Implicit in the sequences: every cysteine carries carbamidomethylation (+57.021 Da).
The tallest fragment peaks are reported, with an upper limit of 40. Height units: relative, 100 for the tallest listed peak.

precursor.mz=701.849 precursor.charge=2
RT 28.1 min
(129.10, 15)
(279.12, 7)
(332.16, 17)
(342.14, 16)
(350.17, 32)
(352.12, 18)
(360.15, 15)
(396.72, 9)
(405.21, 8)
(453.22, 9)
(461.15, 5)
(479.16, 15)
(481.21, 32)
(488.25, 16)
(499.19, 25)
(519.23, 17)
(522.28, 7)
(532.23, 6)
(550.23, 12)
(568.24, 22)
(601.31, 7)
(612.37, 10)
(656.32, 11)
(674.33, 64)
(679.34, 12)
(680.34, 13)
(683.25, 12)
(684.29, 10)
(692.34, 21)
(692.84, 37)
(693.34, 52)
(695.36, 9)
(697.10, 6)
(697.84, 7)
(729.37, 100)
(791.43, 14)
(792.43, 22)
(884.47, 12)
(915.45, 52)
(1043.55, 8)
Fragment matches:
b4-H2O	342.14
b4	360.15
b5	488.25
y4	519.23
y8²⁺	522.28
y10²⁺	601.31
b6-H2O	656.32
b6	674.33
parent-H2O²⁺	692.84
parent-NH3²⁺	693.34
y6	729.37
b8	884.47
y7	915.45
y8	1043.55
Ranked matches:
  SNSAKWPLPSCR [probable]
Modifications: only the fixed ones
Formula: C60H95N19O18S
Intensity explained: 53%
Observed mass: 1401.683 Da

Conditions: For these spectra the fragmentation method was HCD. No biological sample was used; the peptides were synthesised.